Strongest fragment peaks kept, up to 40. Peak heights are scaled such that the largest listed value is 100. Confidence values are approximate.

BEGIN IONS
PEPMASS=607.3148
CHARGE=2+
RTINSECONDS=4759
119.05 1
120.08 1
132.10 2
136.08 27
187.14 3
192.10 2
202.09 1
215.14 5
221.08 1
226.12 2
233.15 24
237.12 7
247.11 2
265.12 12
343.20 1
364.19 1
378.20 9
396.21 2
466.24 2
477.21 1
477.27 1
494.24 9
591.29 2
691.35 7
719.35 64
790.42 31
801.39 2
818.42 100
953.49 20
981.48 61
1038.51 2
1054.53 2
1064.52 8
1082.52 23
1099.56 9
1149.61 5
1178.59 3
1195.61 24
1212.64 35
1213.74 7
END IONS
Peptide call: (pyro)-QPREPQVYTL
Chance of being right: 99%
Modifications: cyclisation to pyroglutamate on the N-terminus | Monoisotopic mass: 1212.6139 Da | Matched intensity: 82% | Backbone bonds with an ion: 6 of 9 | Precursor neutral mass: 1212.615 Da | Stretches of unproven order: Q1-E4
Peak assignments: y1 at 132.10, Imm-Y at 136.08, y2-H2O at 215.14, int PQ at 226.12, y2 at 233.15, int YT-CO at 237.12, int YT-H2O at 247.11, int YT at 265.12, int VYT at 364.19, y3-H2O at 378.20, y3 at 396.21, a4 at 466.24, b4-NH3 at 477.21, y4-H2O at 477.27, b4 at 494.24, b5 at 591.29, a6 at 691.35, b6 at 719.35, a7 at 790.42, b7-NH3 at 801.39, b7 at 818.42, a8 at 953.49, b8 at 981.48, a9 at 1054.53, b9-H2O at 1064.52, b9 at 1082.52

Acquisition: Taxon: Homo sapiens. Sample details: material: primary tumor tissue (colon); clinical group: colorectal adenocarcinoma; extract: HLA class I peptides (W6/32 immunoprecipitation). Proteolytic digestion was not part of the sample preparation. Measurements were performed with Orbitrap Ascend as the instrument.